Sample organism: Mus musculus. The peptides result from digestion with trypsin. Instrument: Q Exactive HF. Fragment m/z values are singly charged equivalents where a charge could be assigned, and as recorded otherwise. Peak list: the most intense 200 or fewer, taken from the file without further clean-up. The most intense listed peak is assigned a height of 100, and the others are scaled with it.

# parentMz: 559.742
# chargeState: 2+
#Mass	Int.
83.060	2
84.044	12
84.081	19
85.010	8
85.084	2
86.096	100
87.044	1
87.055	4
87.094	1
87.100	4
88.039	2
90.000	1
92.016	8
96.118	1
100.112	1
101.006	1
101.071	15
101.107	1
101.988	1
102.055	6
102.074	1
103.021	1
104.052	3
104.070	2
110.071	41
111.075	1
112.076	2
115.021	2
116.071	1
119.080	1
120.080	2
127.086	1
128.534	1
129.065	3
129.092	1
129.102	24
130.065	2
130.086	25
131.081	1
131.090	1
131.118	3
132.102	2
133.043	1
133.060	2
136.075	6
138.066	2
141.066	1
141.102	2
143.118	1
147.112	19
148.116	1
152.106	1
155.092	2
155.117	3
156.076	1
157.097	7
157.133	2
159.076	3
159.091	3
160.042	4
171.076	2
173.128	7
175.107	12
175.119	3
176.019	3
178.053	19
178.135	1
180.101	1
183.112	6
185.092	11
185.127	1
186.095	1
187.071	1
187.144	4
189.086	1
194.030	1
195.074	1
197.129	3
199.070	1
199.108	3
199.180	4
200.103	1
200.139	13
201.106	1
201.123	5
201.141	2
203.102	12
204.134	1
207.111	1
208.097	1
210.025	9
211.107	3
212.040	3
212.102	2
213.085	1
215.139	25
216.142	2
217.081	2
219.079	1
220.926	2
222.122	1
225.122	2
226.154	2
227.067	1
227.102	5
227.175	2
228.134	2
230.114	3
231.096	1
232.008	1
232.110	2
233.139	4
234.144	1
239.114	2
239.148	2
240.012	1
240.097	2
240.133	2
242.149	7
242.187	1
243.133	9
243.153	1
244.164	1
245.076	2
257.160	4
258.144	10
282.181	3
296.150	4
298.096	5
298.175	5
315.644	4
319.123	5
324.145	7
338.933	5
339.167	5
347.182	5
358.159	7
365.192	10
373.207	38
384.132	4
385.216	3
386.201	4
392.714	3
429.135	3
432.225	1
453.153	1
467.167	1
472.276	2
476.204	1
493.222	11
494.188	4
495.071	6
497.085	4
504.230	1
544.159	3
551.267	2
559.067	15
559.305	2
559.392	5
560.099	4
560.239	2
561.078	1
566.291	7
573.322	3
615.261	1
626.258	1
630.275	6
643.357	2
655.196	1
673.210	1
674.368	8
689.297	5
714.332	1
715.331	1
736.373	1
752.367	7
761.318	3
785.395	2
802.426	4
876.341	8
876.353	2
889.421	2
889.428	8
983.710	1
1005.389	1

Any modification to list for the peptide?
Yes. To report: carbamidomethylation on C6.

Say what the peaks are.
147.112 y1 | 493.222 y3 | 630.275 y4 | 315.644 y4 2+ | 761.318 y5 | 876.353 y6 | 1005.389 y7 | 243.133 b2 | 358.159 b3 | 626.258 b5 | 129.102 y1-H2O | 130.086 y1-NH3 | 494.188 y7-H2O 2+ | 225.122 b2-H2O | 215.139 a2 | 384.132 int(DMH) | 429.135 int(MHC(cam)) | 544.159 int(DMHC(cam)) | 84.044 E-H2O immonium | 84.081 K-NH3 immonium | 86.096 L/I immonium | 88.039 D immonium | 101.107 K immonium | 102.055 E immonium | 104.052 M immonium | 110.071 H immonium | 133.043 C(cam) immonium | 159.091 W immonium | 85.084 K-NH3 immonium iso1 | 111.075 H immonium iso1 | 131.090 y1-NH3 iso1 | 148.116 y1 iso1 | 216.142 a2 iso1

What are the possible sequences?
1) LEDMHC(cam)WK, probability 0.95

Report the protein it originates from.
Tektin-4 (Tekt4, Q149S1), residues 107 to 114.

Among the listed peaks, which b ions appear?
b2, b3 and b5.